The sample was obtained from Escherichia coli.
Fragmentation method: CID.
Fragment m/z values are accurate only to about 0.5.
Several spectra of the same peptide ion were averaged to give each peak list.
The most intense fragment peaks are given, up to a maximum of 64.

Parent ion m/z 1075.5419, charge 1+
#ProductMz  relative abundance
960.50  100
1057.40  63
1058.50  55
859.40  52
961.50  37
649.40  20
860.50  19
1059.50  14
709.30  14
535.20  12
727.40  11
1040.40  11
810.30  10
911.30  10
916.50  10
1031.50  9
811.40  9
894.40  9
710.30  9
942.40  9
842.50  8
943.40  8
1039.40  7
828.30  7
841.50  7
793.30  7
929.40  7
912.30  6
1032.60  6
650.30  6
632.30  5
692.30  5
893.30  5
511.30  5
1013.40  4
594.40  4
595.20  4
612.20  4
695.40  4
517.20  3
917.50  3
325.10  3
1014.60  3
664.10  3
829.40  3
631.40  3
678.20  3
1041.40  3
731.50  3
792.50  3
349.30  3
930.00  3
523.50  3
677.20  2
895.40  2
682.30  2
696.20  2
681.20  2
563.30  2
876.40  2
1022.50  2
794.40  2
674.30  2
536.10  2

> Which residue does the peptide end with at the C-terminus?
K, that is, lysine.

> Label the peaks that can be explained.
535.20 [y4], 649.40 [y5], 859.40 [y7], 960.50 [y8], 727.40 [b6], 942.40 [y8-H2O], 709.30 [b6-H2O], 810.30 [b7-H2O], 911.30 [b8-H2O], 1057.40 [parent-H2O], 536.10 [y4 iso1], 650.30 [y5 iso1], 860.50 [y7 iso1], 912.30 [b8-H2O iso1], 961.50 [y8 iso1]

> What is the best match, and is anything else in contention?
DTPINWTTK - 0.99

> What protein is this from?
Probable L,D-transpeptidase YbiS (ybiS, P0AAX8), residues 133 to 141.

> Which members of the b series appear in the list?
b6.